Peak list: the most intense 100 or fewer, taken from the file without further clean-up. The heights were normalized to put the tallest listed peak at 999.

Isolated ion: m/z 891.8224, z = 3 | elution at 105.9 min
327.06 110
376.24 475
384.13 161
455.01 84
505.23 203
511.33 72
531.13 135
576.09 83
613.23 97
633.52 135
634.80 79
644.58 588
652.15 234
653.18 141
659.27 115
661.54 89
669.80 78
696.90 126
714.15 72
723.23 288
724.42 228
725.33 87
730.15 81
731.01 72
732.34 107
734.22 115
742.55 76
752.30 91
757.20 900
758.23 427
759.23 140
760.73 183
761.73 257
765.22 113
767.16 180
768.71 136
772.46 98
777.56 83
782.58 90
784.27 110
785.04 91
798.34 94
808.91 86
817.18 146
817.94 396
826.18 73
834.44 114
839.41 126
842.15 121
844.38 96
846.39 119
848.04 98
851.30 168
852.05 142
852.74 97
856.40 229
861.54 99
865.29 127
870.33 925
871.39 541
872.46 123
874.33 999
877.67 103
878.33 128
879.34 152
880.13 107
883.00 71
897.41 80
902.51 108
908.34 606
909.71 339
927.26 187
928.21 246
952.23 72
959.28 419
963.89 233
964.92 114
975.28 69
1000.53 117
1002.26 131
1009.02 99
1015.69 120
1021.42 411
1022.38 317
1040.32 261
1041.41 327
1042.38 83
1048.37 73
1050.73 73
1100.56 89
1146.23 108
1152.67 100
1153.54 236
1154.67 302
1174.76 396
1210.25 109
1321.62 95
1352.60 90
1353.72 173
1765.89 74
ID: (ac)-AAAAGM(ox)LLLGLLQAGGSVLGQAM(ox)EK(tmt) (prob. 0.99)
Modifications: acetylation on the N-terminus, oxidation on M6, oxidation on M23 and a TMT 6/10/11-plex tag on K25
Formula: C113[13C]4H202N29[15N]O36S2
Calculated mass: 2672.4444 Da
Bonds covered: 19 of 24
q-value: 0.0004
Protein: Lanosterol 14-alpha demethylase (CYP51A1, Q16850)
Position in protein: 2-26
Protein's organism: Homo sapiens
Order not fixed by the main ion series: A1-A4, G15-S17
Interpreted peaks:
327.06 b4
376.24 y1
384.13 b5
505.23 y2
511.33 y7++
531.13 b6
652.15 y3
696.90 y12++
723.23 y4
757.20 b8
758.23 b8 13C
760.73 y13++
777.56 b17++
817.94 b18-H2O++ or y14++
851.30 y5
870.33 b9
871.39 b9 13C
874.33 y15++ or b19-H2O++
902.51 y16++
908.34 y6
927.26 b10
959.28 y17++
1015.69 y18++
1021.42 y7
1022.38 y7 13C
1040.32 b11
1153.54 b12
1321.62 y11
1352.60 b14
1765.89 b19

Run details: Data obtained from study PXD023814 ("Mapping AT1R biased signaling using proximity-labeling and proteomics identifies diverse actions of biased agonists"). Taxonomy: Homo sapiens. The proteins had been digested by trypsin. The method of fragmentation was CID. Expect fragment mass errors of up to 0.5 m/z.